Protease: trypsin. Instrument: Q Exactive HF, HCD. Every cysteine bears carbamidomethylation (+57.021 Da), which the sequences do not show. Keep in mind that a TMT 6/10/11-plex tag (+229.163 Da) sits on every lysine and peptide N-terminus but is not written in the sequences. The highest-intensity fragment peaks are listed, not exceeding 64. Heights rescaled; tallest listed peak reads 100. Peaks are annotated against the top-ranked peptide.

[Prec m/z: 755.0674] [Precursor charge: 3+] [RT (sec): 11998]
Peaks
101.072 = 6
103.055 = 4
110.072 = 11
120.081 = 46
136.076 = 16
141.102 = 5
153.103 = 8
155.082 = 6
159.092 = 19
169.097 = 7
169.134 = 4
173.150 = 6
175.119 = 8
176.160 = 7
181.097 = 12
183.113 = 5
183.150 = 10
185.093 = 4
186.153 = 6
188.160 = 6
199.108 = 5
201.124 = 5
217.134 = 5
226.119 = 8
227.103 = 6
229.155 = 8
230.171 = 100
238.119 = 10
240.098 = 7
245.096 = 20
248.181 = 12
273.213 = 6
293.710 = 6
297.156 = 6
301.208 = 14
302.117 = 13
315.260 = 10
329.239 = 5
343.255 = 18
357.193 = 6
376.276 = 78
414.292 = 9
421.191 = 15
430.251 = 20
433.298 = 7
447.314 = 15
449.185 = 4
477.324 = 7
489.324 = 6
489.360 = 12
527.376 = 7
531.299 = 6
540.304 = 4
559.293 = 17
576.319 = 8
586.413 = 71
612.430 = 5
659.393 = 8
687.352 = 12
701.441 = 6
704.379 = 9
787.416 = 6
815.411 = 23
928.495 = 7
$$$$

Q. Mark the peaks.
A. y1 +K 376.276, y2 +L 489.360, y3 +P 586.413, y3^2+ 293.710, y4 +D 701.441, b1 +A 301.208, b2 +E 430.251, b3 +E 559.293, b4 +Q 687.352, b5 +Q 815.411, b6 +I 928.495, a1 273.213, a3 531.299, a5 787.416, int PM(+15.99) 245.096, int PM(+15.99)G 302.117, int FWD 449.185, immonium Q 101.072, immonium F 120.081, immonium W 159.092, whole tag 230.171

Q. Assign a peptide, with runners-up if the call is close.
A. AEEQQIPM(+15.99)GFWDPLK (0.90) or AEEQQIPMGFW(+15.99)DPLK (0.05)